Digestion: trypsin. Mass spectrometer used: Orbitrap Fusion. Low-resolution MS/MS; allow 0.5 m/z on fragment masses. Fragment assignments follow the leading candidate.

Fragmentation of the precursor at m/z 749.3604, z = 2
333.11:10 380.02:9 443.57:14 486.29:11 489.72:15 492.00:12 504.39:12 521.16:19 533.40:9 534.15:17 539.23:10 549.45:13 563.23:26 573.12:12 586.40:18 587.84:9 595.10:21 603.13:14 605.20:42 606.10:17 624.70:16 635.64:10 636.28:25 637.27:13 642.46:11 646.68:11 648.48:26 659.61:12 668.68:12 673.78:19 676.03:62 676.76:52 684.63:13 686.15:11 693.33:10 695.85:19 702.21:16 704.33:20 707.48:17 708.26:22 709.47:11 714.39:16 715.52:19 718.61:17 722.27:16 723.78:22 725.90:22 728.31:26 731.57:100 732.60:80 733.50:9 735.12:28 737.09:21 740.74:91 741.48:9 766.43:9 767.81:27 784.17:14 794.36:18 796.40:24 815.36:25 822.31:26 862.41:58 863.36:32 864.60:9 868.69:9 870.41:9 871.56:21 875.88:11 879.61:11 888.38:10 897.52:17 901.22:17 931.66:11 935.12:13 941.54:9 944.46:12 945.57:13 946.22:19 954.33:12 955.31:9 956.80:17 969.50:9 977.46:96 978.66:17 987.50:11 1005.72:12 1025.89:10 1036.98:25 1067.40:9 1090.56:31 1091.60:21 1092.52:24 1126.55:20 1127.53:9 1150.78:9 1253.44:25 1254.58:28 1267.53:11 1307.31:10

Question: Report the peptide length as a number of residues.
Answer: 12 residues.

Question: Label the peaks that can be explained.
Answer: 977.46 y8 | 740.74 parent-H2O^2 | 676.03 y11^2 or y6 | 862.41 y7 | 605.20 y5 | 863.36 y7 isotope | 1090.56 y9 | 822.31 b6 | 636.28 b5 | 1253.44 y10 | 1091.60 y9 isotope | 521.16 b4 | 606.10 y5 isotope | 637.27 b5 isotope

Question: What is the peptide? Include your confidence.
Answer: FPYLDWANQSTR (confident, 99%)

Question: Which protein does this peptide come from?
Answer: Tyrosinase copper-binding domain-containing protein (KP509_03G064700, A0A8T2V8E3), residues 191 to 202; number of other genes with the same peptide: 1.

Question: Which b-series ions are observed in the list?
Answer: b4, b5 and b6.

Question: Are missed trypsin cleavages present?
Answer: No.

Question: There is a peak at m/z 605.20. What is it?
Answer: m/z 605.20 is due to y5, that is, the last 5 residues (NQSTR), charge 1+.